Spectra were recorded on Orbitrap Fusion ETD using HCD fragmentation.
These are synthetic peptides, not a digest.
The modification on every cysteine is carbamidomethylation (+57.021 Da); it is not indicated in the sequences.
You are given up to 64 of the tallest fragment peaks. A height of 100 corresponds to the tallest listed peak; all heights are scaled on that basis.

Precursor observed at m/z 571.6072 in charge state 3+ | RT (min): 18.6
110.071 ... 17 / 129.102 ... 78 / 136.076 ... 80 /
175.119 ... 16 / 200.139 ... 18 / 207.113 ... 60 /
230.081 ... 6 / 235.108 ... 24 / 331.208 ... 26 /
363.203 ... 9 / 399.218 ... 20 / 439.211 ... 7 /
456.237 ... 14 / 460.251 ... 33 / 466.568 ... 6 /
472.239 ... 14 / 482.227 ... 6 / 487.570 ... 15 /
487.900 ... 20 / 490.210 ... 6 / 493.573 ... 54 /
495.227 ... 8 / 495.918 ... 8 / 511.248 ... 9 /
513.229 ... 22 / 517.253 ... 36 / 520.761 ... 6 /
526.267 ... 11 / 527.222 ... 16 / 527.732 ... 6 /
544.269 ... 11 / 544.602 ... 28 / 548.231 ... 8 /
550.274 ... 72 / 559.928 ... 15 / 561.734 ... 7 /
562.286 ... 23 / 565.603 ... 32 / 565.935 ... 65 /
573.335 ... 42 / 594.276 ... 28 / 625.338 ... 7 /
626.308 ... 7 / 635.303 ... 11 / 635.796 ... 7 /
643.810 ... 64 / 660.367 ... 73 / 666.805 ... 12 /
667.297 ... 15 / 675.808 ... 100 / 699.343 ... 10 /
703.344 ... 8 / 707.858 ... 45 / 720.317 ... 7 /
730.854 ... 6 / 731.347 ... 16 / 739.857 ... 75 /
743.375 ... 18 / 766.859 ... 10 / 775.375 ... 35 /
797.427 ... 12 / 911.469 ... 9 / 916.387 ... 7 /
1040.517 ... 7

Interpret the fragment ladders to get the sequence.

Charge 3+ and m/z 571.6072 put the neutral mass of the precursor at 1711.800 Da.

y series, C-terminal end first, starting from the mass of water plus a proton (19.018):
y1 175.119: +156.101 = R
y 331.208: +156.089 = a gap consistent with R, or G + V
y 460.251: +129.043 = E
y 573.335: +113.084 = L/I
y 660.367: +87.032 = S
y 797.427: +137.060 = H
y 911.469: +114.042 = N
y 1040.517: +129.048 = E
Delta mass, final y ion to intact peptide (MH+): 672.29 = an unassigned stretch

The b ions, taken from the N-terminus, build up from a proton (1.007):
b2 235.108: +234.101 = a gap consistent with A + Y, or F + S, or H + P
b3 363.203: +128.095 = K
b4 526.267: +163.064 = Y
b 916.387: +390.120 = an unassigned stretch

Joining the ladders at b 526.267 and y 1040.517: 147.03 = M(+15.99)

Sequence with mass gaps: <234.101>KYM(ox)ENHSLE<156.089>R. Mass does not tell L from I, so L stands for either.

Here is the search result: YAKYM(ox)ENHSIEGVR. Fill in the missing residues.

234.101: YA, 234.100 by calculation
156.089: GV, 156.090 by calculation
Whole peptide: calculated 1711.799 Da, measured 1711.800.

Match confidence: near certain
Ion assignments: 110.071 imm. H | 136.076 imm. Y | 175.119 y1 | 200.139 internal-AK | 207.113 a2 | 235.108 b2 | 331.208 y3 | 363.203 b3 | 399.218 y7++ | 456.237 y8++ | 460.251 y4 | 493.573 y12+++ | 517.253 y13+++ | 520.761 y9++ | 526.267 b4 | 527.222 b8++ | 527.732 b8++ 13C | 550.274 precursor-CH4SO+++ | 561.734 b9-H2O++ | 562.286 y10-CH4SO++ | 565.603 precursor-H2O+++ | 565.935 precursor-NH3+++ | 573.335 y5 | 594.276 y10++ | 643.810 y11-CH4SO++ | 660.367 y6 | 666.805 y11-H2O++ | 667.297 y11-NH3++ | 675.808 y11++ | 707.858 y12-CH4SO++ | 720.317 b12++ | 730.854 y12-H2O++ | 731.347 y12-NH3++ | 739.857 y12++ | 743.375 y13-CH4SO++ | 766.859 y13-NH3++ | 775.375 y13++ | 797.427 y7 | 911.469 y8 | 916.387 b7 | 1040.517 y9